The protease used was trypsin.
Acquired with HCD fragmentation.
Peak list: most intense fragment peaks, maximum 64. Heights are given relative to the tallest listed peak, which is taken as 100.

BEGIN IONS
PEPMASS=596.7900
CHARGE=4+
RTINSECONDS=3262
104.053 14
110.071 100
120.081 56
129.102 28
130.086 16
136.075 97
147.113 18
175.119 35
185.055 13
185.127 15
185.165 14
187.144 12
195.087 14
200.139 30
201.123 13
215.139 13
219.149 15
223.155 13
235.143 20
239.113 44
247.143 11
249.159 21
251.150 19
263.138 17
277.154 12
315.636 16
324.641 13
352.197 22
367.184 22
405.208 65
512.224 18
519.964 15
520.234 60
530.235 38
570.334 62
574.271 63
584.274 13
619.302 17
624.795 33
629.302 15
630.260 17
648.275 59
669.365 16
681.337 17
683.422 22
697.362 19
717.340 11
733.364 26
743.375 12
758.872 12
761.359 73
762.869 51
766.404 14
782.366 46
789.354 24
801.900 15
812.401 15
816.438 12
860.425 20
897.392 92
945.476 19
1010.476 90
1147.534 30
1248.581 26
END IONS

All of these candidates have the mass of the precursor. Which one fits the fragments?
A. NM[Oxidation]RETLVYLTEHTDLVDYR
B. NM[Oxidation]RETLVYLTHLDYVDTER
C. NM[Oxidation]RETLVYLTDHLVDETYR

Answer B: NM[Oxidation]RETLVYLTHLDYVDTER. Matches (b and y ions) = 12 for A, 19 for B and 14 for C.

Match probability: 99%
Labelled peaks:
175.12 → y1
405.21 → y3
520.23 → y4
619.30 → y5
782.37 → y6
897.39 → y7
1010.48 → y8
1147.53 → y9
574.27 → y9++
1248.58 → y10
624.80 → y10++
681.34 → y11++
762.87 → y12++
812.40 → y13++
648.28 → b5
324.64 → b5++
761.36 → b6
860.43 → b7
801.90 → b13++
584.27 → b5-CH4SO
630.26 → b5-H2O
315.64 → b5-H2O++
697.36 → b6-CH4SO
733.36 → a6
187.14 → int. TL-CO
215.14 → int. TL
223.16 → int. HL-CO
235.14 → int. VY-CO
239.11 → int. TH
249.16 → int. YL-CO
251.15 → int. HL
263.14 → int. VY
277.15 → int. YL
352.20 → int. LTH
104.05 → immonium M
110.07 → immonium H
136.08 → immonium Y